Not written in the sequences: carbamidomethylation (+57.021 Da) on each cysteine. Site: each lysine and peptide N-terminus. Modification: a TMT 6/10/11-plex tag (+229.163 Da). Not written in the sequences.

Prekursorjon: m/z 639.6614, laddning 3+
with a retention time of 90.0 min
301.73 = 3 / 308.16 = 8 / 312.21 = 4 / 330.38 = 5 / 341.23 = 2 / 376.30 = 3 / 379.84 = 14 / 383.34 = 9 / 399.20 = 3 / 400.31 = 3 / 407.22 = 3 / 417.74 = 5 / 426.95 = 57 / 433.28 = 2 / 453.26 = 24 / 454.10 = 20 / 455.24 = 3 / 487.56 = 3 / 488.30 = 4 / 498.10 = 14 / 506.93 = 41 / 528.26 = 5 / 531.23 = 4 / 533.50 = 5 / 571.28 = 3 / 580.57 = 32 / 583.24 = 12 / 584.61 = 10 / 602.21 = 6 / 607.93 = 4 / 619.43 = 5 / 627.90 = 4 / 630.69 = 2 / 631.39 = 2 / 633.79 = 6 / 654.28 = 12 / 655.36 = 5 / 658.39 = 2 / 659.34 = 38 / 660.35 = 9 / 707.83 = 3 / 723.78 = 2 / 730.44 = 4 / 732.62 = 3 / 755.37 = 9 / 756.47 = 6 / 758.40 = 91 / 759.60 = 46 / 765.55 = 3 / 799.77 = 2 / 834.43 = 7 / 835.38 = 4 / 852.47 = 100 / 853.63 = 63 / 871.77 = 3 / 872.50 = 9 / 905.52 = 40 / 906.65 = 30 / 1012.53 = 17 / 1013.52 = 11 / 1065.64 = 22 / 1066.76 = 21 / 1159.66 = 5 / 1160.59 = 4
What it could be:
- VAMAGVFCPTAEAAHR 0.99
Elemental formula: C80[13C]4H134N23[15N]O23S2 | Explained intensity: 74% | Cleavages seen: 11 of 15 | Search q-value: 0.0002 | Taxon: Paratrimastix pyriformis | Measured neutral mass: 1915.962 Da
Explained peaks:
852.47: y8
758.40: b6
853.63: y8 iso1
426.95: y8++
506.93: y9++
905.52: b7
659.34: b5
580.57: y10++
906.65: b7 iso1
453.26: b7++
1065.64: b8
1012.53: y9
379.84: b6++
654.28: y6
583.24: y5
1013.52: y9 iso1
660.35: b5 iso1
755.37: y7
383.34: y3
834.43: y8-H2O
655.36: y6 iso1
1159.66: y10
312.21: y2
730.44: a6
531.23: b3
1160.59: y10 iso1
631.39: a5
658.39: y12++

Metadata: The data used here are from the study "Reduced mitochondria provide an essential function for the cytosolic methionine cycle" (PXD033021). Sample source (organism): Paratrimastix pyriformis. Recorded for this sample: material: cells; tmt channels: differential centrifugation subcellular fractions (LOPIT). Digestion was done with trypsin. Acquisition details: instrument Orbitrap Fusion, fragmentation CID. Fragment masses are of low resolution, good to about 0.5 m/z.